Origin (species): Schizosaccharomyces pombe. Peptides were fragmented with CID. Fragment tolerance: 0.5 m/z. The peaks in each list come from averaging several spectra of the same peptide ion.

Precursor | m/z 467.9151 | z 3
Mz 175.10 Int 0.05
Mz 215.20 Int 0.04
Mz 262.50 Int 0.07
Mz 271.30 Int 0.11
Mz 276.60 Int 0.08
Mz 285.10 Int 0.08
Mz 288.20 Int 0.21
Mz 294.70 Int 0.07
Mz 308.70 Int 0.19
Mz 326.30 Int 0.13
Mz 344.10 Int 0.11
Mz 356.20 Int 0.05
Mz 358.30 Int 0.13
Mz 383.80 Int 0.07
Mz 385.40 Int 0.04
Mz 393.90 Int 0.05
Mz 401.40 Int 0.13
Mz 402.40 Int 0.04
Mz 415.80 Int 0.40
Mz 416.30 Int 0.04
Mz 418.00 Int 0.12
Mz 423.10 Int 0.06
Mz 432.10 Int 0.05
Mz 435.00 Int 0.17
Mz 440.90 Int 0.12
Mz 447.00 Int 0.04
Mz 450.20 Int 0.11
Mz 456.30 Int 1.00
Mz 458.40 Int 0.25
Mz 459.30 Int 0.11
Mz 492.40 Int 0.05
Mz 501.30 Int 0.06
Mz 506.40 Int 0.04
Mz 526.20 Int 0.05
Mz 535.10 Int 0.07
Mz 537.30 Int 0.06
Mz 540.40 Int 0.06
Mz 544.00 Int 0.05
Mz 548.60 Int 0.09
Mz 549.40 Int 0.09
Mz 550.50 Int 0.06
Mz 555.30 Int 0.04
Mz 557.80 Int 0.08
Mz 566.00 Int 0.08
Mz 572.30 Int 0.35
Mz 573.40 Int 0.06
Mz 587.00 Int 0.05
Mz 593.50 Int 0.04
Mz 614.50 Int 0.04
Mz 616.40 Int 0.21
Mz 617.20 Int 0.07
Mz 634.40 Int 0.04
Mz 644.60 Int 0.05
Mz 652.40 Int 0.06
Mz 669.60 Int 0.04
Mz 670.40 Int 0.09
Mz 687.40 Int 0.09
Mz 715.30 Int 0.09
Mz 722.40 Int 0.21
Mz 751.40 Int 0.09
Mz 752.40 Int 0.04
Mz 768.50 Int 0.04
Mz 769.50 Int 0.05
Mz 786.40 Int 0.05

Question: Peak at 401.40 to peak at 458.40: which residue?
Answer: Gap: 57.00 | Match: glycine (G) | Residue mass: 57.02

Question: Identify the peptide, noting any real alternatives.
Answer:
  FHAIM[Oxidation]VDNGLLR | 0.99

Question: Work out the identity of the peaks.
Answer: {"y1": 175.10, "b2": 285.10, "y2": 288.20, "b5 2+": 308.70, "y6 2+": 344.10, "b3": 356.20, "b6 2+": 358.30, "y7 2+": 393.90, "y3": 401.40, "y3 M+1": 402.40, "b7 2+": 415.80, "y4": 458.40, "b9 2+": 501.30, "b10 2+": 557.80, "y5": 572.30, "y5 M+1": 573.40, "b11 2+": 614.50, "b5": 616.40, "y6-NH3": 670.40, "y6": 687.40, "b6": 715.30, "y7": 786.40}

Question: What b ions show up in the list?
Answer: b2, b3, b5, b6, b7, b9, b10 and b11.